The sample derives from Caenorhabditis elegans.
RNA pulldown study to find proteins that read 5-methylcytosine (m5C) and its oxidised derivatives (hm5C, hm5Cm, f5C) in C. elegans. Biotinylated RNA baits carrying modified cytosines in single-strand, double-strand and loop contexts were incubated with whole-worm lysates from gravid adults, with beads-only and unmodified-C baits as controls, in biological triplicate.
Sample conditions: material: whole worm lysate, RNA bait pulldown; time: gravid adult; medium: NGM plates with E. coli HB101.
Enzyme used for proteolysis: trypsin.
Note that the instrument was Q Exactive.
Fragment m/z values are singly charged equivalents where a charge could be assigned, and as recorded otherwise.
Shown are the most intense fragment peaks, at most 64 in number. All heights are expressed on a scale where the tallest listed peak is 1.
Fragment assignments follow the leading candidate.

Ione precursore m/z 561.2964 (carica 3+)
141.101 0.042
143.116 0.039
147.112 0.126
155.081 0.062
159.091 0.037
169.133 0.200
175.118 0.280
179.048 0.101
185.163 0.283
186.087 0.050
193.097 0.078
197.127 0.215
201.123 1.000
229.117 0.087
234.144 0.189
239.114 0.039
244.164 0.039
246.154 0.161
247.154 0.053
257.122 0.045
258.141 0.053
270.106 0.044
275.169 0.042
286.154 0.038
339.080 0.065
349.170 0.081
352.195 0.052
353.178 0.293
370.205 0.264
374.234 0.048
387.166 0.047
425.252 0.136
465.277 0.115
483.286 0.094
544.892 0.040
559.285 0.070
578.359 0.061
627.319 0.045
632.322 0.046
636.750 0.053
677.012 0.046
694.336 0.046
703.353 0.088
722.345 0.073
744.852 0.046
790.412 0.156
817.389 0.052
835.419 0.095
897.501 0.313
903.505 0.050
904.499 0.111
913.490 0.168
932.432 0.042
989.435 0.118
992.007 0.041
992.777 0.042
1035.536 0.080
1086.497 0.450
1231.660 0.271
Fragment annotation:
y(1): 147.112
b(2)-H2O: 239.114
b(2): 257.122
y(2)-NH3: 258.141
internal PGN(deam): 270.106
y(2): 275.169
b(3)-H2O: 352.195
b(3)-NH3: 353.178
b(3): 370.205
y(3): 374.234
b(4)-H2O: 465.277
b(4): 483.286
b(5)-H2O: 578.359
y(5): 632.322
y(6): 703.353
y(7): 817.389
y(8): 932.432
y(9): 989.435
y(10): 1086.497
Match: QQLIIPGN(deam)NAEEVQK, strong; alternatively QQLIIPGNN(deam)AEEVQK, very weak
Theoretical neutral mass: 1680.8683 Da | Explained intensity: 29% | Cleavages seen: 12 of 14 | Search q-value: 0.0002 | Protein match: Acetyl-CoA carboxylase (pod-2, H2L0M0) | Species: Caenorhabditis elegans | Order not shown by the fragments: none